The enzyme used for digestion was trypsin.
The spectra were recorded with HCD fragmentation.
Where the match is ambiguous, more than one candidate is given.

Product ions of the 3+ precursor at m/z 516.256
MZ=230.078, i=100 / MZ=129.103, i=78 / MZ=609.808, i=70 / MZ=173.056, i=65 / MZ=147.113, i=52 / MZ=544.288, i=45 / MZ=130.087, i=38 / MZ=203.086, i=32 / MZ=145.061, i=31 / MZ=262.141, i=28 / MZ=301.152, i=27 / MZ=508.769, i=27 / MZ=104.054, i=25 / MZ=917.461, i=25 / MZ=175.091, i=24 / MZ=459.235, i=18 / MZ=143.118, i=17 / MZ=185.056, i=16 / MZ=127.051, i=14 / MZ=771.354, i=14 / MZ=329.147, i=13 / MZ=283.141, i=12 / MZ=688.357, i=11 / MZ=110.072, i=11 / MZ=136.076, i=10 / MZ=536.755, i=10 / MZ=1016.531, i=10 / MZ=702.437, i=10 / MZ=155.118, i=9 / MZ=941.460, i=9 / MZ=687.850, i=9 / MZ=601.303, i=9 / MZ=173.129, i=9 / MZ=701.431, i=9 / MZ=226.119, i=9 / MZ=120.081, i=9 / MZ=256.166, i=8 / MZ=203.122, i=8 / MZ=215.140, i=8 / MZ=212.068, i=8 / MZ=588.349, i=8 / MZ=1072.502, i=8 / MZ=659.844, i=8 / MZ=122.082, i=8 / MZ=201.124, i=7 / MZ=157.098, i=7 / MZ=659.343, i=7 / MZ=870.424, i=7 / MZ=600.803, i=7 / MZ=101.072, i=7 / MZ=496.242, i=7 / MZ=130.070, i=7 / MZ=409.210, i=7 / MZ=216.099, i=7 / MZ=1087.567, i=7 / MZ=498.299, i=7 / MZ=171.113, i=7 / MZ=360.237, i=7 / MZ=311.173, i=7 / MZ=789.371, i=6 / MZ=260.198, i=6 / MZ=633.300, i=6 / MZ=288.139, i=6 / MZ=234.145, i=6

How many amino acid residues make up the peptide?
A total of 15 residues.

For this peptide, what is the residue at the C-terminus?
Lysine [K].

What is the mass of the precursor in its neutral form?
That works out to 1545.746 Da: (m/z − 1.00728) × 3.

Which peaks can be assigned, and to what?
b3 230.078
y1-H2O 129.103
y11^2+ 609.808
b2 173.056
y1 147.113
y10^2+ 544.288
y1-NH3 130.087
internal MA 203.086
a2 145.061
y2 262.141
a4 301.152
y9^2+ 508.769
imm M 104.054
y8 917.461
internal MA-CO 175.091
y8^2+ 459.235
internal AV-CO 143.118
b4 329.147
y13^2+ isotope 688.357
imm H 110.072
y9 1016.531
y13^2+ 687.850
y11-H2O^2+ isotope 601.303
imm F 120.081
b3-H2O 212.068
y12^2+ isotope 659.844
internal GV 157.098
y12^2+ 659.343
y11-H2O^2+ 600.803
y4 496.242
y3 409.210
y10 1087.567
internal AV 171.113
y5 633.300
internal GVM 288.139

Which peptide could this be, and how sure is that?
N[+0.9840]GGVMAVGARHSFDK [0.99]

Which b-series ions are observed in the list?
b2, b3 and b4.

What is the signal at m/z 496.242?
The ion at m/z 496.242 is y4, corresponding to the last 4 residues (SFDK), charge 1+.

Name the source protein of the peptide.
Translational activator of cytochrome c oxidase 1 (TACO1, Q9BSH4), residues 171 to 185.

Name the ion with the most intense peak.
The peak at m/z 230.078 is assigned to b3, which represents the first 3 residues (NGG), charge 1+.